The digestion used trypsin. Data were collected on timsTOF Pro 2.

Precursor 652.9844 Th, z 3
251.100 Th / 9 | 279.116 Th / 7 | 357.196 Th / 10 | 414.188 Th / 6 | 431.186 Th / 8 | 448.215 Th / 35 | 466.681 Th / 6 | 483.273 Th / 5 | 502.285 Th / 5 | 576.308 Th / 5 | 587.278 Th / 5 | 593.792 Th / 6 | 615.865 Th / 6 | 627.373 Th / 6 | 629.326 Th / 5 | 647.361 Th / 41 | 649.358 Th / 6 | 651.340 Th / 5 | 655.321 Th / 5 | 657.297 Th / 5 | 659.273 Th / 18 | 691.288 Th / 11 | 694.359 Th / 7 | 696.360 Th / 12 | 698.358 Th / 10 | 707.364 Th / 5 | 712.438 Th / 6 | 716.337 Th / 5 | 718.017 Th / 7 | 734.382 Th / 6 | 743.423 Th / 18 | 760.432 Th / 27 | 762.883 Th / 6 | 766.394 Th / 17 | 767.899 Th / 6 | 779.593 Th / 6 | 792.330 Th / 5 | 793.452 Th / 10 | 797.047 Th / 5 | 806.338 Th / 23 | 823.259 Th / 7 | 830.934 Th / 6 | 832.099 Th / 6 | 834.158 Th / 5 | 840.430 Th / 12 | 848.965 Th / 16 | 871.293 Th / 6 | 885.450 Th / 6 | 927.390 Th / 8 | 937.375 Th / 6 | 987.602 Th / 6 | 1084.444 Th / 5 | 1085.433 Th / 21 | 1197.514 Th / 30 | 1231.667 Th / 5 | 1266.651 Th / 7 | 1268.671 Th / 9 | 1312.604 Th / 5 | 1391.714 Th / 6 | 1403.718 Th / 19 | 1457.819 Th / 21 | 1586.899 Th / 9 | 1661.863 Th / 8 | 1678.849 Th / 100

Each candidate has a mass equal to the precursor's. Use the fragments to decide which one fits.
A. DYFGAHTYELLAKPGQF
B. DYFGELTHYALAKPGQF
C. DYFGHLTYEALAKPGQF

A fits best. b and y ions that find a matching peak: 12 for A, 7 for B and 7 for C.

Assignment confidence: confident, 99%
What each peak is:
- 448.215: y4
- 576.308: y5
- 647.361: y6
- 760.432: y7
- 1266.651: y11
- 1403.718: y12
- 766.394: y14^2
- 1678.849: y15
- 691.288: b6
- 792.330: b7
- 1084.444: b9
- 1197.514: b10
- 431.186: y4-NH3
- 743.423: y7-NH3
- 1661.863: y15-NH3
- 830.934: y15-H2O^2
- 937.375: b8-H2O
- 251.100: a2